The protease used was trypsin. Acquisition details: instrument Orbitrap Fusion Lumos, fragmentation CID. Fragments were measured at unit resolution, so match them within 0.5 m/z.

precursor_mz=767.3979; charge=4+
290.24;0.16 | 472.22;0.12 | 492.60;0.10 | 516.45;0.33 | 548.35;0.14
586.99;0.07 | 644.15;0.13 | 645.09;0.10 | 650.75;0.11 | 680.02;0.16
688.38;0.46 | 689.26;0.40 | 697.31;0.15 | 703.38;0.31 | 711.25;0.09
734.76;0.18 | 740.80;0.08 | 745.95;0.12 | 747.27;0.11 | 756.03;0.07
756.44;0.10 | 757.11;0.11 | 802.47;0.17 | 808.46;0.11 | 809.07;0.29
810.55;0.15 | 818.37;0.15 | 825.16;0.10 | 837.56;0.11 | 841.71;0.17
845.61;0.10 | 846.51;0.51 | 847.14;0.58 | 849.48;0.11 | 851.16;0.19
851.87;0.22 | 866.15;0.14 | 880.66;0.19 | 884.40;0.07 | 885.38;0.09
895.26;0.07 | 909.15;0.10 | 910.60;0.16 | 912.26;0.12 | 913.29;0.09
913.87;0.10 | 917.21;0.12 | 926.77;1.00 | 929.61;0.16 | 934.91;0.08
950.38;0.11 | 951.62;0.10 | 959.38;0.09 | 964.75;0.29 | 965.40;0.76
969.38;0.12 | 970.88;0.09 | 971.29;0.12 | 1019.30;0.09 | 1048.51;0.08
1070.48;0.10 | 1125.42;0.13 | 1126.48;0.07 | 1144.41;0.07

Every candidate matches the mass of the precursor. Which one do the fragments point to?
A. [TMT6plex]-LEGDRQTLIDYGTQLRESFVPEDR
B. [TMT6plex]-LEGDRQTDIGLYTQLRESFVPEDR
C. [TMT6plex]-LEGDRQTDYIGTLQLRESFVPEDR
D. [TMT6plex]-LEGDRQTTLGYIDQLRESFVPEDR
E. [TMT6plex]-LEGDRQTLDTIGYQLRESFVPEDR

[TMT6plex]-LEGDRQTTLGYIDQLRESFVPEDR, choice D. Matched fragment ions of the b and y series: 21 for A, 22 for B, 24 for C, 26 for D and 20 for E.

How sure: 99%
Explained peaks: 290.24 [y2], 516.45 [y4], 849.48 [y7], 688.38 [y11^2], 745.95 [y12^2], 802.47 [y13^2], 884.40 [y14^2], 969.38 [y16^2], 1070.48 [y18^2], 472.22 [b2], 644.15 [b4], 846.51 [b13^2], 697.31 [b16^3], 818.37 [b19^3], 926.77 [b22^3], 837.56 [b13-18^2], 910.60 [b14^2 or b6-18]